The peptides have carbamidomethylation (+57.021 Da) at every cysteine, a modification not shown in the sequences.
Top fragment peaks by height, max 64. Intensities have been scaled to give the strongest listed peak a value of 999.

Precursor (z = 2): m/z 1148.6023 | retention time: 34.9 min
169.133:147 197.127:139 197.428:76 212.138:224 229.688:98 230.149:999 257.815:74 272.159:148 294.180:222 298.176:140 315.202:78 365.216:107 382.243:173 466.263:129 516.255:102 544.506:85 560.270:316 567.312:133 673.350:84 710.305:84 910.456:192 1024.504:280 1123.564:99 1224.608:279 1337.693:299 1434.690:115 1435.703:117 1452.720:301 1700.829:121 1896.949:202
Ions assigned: int(PV-CO) at 169.13 | int(PV) at 197.13 | int(TK-H2O) at 212.14 | int(TK) at 230.15 | b(3) at 272.16 | y(2) at 294.18 | int(PVT) at 298.18 | y(3) at 365.22 | b(4)-H2O at 382.24 | y(4) at 466.26 | int(PVTFD) at 560.27 | y(5) at 567.31 | int(PVTFDI) at 673.35 | y(9) at 910.46 | y(10) at 1024.50 | y(11) at 1123.56 | y(12) at 1224.61 | y(13) at 1337.69 | y(14)-H2O at 1434.69 | y(14)-NH3 at 1435.70 | y(14) at 1452.72 | y(16) at 1700.83 | y(18) at 1896.95
Peptide candidates:
  GITKPVTFDITVNGNTATTAFK [99%]
Formula: C103H166N26O33
Matched intensity: 89%
Backbone bonds with an ion: 13 of 21
Source protein: Lipid/polyisoprenoid-binding YceI-like domain-containing protein (Fjoh_4888, A5FA81)
Location: 131-152
Organism: Flavobacterium johnsoniae
Order not shown by the fragments: G1-T3, P5-V6, T7-F8, G14-A17, F21-K22

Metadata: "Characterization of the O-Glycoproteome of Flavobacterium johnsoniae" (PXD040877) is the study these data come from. The material is from Flavobacterium johnsoniae UW101. Experimental condition: strain: UW101; material: soluble fraction; extract: SDS-PAGE gel bands, trypsin digest. The protease used was trypsin. Acquired on Orbitrap Fusion Lumos.